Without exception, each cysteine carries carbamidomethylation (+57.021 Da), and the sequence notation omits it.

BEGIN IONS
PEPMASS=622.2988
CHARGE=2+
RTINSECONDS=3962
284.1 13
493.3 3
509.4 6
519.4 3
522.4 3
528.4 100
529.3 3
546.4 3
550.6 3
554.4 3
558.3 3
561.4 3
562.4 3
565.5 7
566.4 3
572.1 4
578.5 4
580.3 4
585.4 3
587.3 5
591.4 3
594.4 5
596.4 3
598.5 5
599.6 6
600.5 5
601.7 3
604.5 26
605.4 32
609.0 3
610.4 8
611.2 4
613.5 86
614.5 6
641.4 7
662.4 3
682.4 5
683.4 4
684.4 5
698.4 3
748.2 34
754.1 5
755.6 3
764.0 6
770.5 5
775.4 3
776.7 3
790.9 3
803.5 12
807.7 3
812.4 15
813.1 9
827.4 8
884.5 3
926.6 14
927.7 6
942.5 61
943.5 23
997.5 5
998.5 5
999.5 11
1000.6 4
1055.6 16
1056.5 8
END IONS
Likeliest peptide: STIN(+0.98)GEISYMK (confidence 99%)
Calculated monoisotopic mass: 1242.5802 Da
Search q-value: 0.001
Stretches of unproven order: S1-T2, Y9-K11
Assigned peaks:
284.1 b3-H2O
528.4 y4
529.3 y4+i
585.4 b6-H2O
613.5 prec-H2O^2
641.4 y5
698.4 b7-H2O
770.5 y6
803.5 b8
827.4 y7
942.5 y8
943.5 y8+i
1055.6 y9
1056.5 y9+i

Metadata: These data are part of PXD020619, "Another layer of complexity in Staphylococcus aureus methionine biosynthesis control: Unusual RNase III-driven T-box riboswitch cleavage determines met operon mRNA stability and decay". Sample species: Staphylococcus aureus subsp. aureus str. Newman. Proteolysis: trypsin. Spectra were acquired by CID fragmentation. Fragments were measured at unit resolution, so match them within 0.5 m/z.